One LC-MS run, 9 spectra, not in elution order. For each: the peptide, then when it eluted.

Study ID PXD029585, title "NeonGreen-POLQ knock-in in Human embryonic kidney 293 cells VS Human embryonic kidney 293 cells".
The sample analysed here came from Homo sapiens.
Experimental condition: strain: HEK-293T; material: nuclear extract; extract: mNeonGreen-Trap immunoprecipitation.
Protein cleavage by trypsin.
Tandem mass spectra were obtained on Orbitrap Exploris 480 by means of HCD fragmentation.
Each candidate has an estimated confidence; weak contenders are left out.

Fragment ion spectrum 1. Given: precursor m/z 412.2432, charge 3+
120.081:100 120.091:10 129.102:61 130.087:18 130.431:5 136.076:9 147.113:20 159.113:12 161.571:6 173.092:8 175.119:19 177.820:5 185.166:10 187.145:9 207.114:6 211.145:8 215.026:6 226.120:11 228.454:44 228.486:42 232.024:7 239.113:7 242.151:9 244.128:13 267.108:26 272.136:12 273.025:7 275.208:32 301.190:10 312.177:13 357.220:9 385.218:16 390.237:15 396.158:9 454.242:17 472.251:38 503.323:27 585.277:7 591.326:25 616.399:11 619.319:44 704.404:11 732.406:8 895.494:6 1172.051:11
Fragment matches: 120.081 -> immonium F | 129.102 -> y1-H2O+ | 130.087 -> y1-NH3+ | 147.113 -> y1+ | 244.128 -> internal-DK | 272.136 -> b2+ | 275.208 -> y2+ | 357.220 -> a3+ | 385.218 -> b3+ | 390.237 -> y3+ | 454.242 -> b4-H2O+ | 472.251 -> b4+ | 503.323 -> y4+ | 591.326 -> a5+ | 616.399 -> y5+ | 619.319 -> b5+ | 732.406 -> b6+
Putative IDs:
#1 RDLSFLLDKK	0.99
Retention time: 45.5 min

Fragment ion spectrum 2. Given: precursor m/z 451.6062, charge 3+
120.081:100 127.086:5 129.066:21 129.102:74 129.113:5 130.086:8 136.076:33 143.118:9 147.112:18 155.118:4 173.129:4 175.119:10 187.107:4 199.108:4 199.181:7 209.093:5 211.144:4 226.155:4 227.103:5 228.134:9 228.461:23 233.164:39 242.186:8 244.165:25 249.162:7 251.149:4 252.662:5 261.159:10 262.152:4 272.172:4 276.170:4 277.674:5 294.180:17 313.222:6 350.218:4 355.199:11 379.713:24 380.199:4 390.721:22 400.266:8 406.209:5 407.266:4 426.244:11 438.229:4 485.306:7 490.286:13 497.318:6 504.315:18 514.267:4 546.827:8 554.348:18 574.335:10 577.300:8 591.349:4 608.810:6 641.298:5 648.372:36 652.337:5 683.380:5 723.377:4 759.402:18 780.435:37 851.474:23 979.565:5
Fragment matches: 120.081 -> immonium F | 129.102 -> y1-H2O+ | 129.113 -> immonium R | 130.086 -> y1-NH3+ | 147.112 -> y1+ | 199.108 -> internal-PE-CO | 209.093 -> internal-PE-H2O | 227.103 -> internal-PE | 233.164 -> a2+ | 242.186 -> internal-IK | 249.162 -> y4++ | 261.159 -> b2+ | 277.674 -> y5++ | 313.222 -> internal-IKA | 390.721 -> y7++ | 400.266 -> y3+ | 426.244 -> y8++ | 485.306 -> b4-NH3+ | 490.286 -> y9++ | 497.318 -> y4+ | 546.827 -> y10++ | 554.348 -> y5+ | 683.380 -> y6+ | 780.435 -> y7+ | 851.474 -> y8+ | 979.565 -> y9+
Putative IDs:
#1 FLIKAPEGPPRK	0.98
Retention time: 36.2 min

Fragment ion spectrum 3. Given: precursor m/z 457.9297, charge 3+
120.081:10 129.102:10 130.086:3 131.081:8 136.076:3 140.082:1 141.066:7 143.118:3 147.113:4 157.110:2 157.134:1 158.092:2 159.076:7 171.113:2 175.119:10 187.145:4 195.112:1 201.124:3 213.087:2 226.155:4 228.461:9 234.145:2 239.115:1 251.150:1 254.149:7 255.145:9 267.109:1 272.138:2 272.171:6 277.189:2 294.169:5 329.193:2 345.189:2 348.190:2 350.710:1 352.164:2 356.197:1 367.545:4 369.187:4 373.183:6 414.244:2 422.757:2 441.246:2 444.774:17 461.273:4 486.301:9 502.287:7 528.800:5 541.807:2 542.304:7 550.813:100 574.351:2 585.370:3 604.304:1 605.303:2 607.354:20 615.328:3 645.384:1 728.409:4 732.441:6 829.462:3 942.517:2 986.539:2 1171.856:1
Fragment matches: 120.081 -> immonium F | 131.081 -> a2+ | 141.066 -> b2-H2O+ | 157.110 -> y1-H2O+ | 158.092 -> y1-NH3+ | 159.076 -> b2+ | 175.119 -> y1+ | 213.087 -> internal-PD | 254.149 -> b3-H2O+ | 255.145 -> y2-NH3+ | 272.171 -> y2+ | 367.545 -> y9+++ | 369.187 -> internal-PDR | 444.774 -> y7++ | 461.273 -> internal-FVIT | 486.301 -> y4+ | 502.287 -> y8++ | 541.807 -> b10-H2O++ | 550.813 -> b10++ | 585.370 -> y5+ | 607.354 -> y10++ | 615.328 -> internal-PDRFV | 728.409 -> internal-PDRFVI | 732.441 -> y6+ | 986.539 -> y8-NH3+
Putative IDs:
#1 GTLPDRFVITPR	0.99
Retention time: 52.8 min

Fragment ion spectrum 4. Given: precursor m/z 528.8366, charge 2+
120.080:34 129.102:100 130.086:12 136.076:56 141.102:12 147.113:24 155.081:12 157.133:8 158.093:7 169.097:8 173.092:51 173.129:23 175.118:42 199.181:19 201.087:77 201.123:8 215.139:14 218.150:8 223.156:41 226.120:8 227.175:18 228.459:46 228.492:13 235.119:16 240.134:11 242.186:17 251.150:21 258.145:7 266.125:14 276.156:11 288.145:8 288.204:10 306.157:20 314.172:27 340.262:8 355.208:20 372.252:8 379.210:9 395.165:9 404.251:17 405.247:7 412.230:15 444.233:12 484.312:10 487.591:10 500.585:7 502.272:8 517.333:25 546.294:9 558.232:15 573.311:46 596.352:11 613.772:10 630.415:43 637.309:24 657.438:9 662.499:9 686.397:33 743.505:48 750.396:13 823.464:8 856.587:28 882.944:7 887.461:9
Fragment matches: 129.102 -> y1-H2O+ | 130.086 -> y1-NH3+ | 147.113 -> y1+ | 173.092 -> a2+ | 201.087 -> b2+ | 258.145 -> y2-H2O+ | 276.156 -> y2+ | 314.172 -> b3+ | 340.262 -> internal-ILL | 372.252 -> y6++ | 404.251 -> y3+ | 484.312 -> y8-H2O++ | 517.333 -> y4+ | 630.415 -> y5+ | 743.505 -> y6+ | 856.587 -> y7+
Putative IDs:
#1 AEILLLKEK	0.99
Looks chimeric with: HQEYLNSILQHAK, 3+, precursor 527.61. Ions: 218.150 -> y2+ | 266.125 -> b2+ | 355.208 -> y3+ | 395.165 -> b3+ | 558.232 -> b4+ | 596.352 -> y5+
Retention time: 44.0 min

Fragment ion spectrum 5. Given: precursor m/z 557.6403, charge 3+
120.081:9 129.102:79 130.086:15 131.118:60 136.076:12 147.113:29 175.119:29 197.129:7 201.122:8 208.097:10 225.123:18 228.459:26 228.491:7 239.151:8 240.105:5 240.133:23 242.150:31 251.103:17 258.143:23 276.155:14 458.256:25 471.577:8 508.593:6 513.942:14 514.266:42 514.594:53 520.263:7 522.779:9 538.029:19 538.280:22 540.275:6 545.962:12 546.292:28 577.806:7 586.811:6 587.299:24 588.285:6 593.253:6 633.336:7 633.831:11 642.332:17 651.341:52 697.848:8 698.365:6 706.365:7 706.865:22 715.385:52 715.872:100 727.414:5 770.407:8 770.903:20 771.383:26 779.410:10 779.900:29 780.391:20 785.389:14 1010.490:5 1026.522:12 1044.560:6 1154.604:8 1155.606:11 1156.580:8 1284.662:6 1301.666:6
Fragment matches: 129.102 -> y1-H2O+ | 130.086 -> y1-NH3+ | 147.113 -> y1+ | 225.123 -> b2-NH3+ | 242.150 -> b2+ | 258.143 -> y2-H2O+ | 276.155 -> y2+ | 514.266 -> y8-NH3++ | 522.779 -> y8++ | 577.806 -> y9-H2O++ | 586.811 -> y9++ | 642.332 -> y10-H2O++ | 651.341 -> y10++ | 706.865 -> y11-NH3++ | 715.385 -> y11++ | 770.407 -> y12-H2O++ | 770.903 -> y12-NH3++ | 779.410 -> y12++ | 1044.560 -> y8+ | 1154.604 -> y9-H2O+ | 1155.606 -> y9-NH3+ | 1284.662 -> y10-NH3+ | 1301.666 -> y10+
Putative IDs:
#1 LQKEQLQRELEEK	0.99
Retention time: 32.4 min

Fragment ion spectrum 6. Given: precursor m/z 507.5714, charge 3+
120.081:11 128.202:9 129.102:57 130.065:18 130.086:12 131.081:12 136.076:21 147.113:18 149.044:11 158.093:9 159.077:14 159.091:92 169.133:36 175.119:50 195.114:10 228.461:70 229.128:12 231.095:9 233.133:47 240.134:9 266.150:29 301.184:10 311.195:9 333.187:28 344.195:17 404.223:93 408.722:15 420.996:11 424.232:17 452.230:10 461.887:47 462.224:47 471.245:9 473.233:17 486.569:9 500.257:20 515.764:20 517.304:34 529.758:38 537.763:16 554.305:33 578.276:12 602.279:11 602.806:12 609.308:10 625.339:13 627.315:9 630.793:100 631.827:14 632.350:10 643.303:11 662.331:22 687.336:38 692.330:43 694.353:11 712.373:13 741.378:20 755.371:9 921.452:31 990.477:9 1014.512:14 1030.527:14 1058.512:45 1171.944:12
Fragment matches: 158.093 -> y1-NH3+ | 175.119 -> y1+ | 233.133 -> a2+ | 344.195 -> y6++ | 408.722 -> y7++ | 473.233 -> y8++ | 500.257 -> y4-NH3+ | 537.763 -> y9++ | 602.279 -> y10++ | 630.793 -> y11++ | 687.336 -> y12++
Putative IDs:
#1 M(ox)LGEEEEAVGERR	0.99
Retention time: 29.8 min

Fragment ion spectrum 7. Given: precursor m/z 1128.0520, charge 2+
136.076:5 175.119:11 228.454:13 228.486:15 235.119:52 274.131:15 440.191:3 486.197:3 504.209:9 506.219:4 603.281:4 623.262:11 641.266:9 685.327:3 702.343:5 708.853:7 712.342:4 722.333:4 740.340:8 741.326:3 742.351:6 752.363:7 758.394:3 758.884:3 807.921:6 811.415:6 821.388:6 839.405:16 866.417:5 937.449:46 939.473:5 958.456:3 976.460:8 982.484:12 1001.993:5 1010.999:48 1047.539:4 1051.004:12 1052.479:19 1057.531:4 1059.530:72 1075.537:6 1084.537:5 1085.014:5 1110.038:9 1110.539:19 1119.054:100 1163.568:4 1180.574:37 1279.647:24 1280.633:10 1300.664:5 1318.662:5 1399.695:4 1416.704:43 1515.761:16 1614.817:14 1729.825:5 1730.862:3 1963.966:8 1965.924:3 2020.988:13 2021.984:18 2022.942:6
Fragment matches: 175.119 -> y1+ | 235.119 -> b2+ | 274.131 -> b3-H2O+ | 504.209 -> internal-PGSFD | 603.281 -> internal-PGSFDV | 623.262 -> b6-H2O+ | 641.266 -> b6+ | 708.853 -> y13++ | 712.342 -> a7+ | 722.333 -> b7-H2O+ | 740.340 -> b7+ | 752.363 -> y7+ | 758.394 -> y14++ | 807.921 -> y15++ | 811.415 -> a8+ | 821.388 -> b8-H2O+ | 839.405 -> b8+ | 866.417 -> y8+ | 937.449 -> y9+ | 958.456 -> b9-H2O+ | 976.460 -> b9+ | 982.484 -> y18++ | 1001.993 -> y19-H2O++ | 1010.999 -> y19++ | 1047.539 -> a10+ | 1051.004 -> y20-NH3++ | 1052.479 -> y10+ | 1057.531 -> b10-H2O+ | 1059.530 -> y20++ | 1075.537 -> b10+ | 1119.054 -> precursor-H2O++ | 1180.574 -> y11+ | 1279.647 -> y12+ | 1300.664 -> b12-H2O+ | 1318.662 -> b12+ | 1399.695 -> y13-NH3+ | 1416.704 -> y13+ | 1515.761 -> y14+ | 1614.817 -> y15+ | 1963.966 -> y18+ | 2020.988 -> y19+ | 2021.984 -> y19+ M+1
Putative IDs:
#1 HPGSFDVVHVKDANGNSFATR	0.99
Retention time: 40.8 min

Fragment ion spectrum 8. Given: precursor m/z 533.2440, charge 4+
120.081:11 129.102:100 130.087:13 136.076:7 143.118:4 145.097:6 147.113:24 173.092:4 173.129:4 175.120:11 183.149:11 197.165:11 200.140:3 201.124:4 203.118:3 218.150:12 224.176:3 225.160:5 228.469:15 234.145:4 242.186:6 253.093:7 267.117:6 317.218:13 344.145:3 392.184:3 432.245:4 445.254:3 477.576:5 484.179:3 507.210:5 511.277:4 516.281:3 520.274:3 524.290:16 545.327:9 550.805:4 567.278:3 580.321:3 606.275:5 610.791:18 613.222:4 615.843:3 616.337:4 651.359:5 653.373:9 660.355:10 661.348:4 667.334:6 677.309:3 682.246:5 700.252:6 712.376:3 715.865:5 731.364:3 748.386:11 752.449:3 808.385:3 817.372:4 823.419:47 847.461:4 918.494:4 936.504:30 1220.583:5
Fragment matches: 129.102 -> y1-H2O+ | 130.087 -> y1-NH3+ | 147.113 -> y1+ | 173.092 -> y3-NH3++ | 234.145 -> y2+ | 253.093 -> b2+ | 477.576 -> y12+++ | 484.179 -> b5+ | 567.278 -> y9++ | 610.791 -> y10++ | 613.222 -> b6+ | 667.334 -> y11++ | 682.246 -> b7-H2O+ | 700.252 -> b7+ | 715.865 -> y12++ | 1220.583 -> y10+
Putative IDs:
#1 DHSGSESPISDEEERLQSK	0.99
Looks chimeric with: KLYDIDVAK, 2+, precursor 532.80. Ions: 218.150 -> y2+ | 242.186 -> b2+ | 317.218 -> y3+ | 432.245 -> y4+ | 520.274 -> b4+ | 545.327 -> y5+ | 660.355 -> y6+ | 748.386 -> b6+ | 823.419 -> y7+ | 847.461 -> b7+ | 918.494 -> b8+ | 936.504 -> y8+
Retention time: 39.9 min

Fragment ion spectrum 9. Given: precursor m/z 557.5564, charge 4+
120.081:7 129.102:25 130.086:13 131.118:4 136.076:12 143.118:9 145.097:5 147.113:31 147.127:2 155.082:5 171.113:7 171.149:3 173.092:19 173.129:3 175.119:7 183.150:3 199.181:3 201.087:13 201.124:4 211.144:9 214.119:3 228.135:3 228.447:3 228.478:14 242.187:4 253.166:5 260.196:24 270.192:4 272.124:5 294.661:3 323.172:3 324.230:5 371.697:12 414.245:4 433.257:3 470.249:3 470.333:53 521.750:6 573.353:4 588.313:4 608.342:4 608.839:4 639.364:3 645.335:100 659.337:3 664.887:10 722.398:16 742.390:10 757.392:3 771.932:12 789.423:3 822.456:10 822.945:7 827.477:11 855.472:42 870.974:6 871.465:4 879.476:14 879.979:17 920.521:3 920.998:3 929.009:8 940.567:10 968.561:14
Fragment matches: 173.092 -> a2+ | 175.119 -> y1+ | 201.087 -> b2+ | 270.192 -> y2-H2O+ | 272.124 -> b3+ | 608.342 -> y10++ | 608.839 -> y10++ M+1 | 664.887 -> y11++ | 722.398 -> y12++ | 771.932 -> y13++ | 822.456 -> y14++ | 879.476 -> y15++ | 879.979 -> y15++ M+1 | 929.009 -> y16++
Putative IDs:
#1 AEAVVNTVDISEREKVAQLR	0.99
Retention time: 48.7 min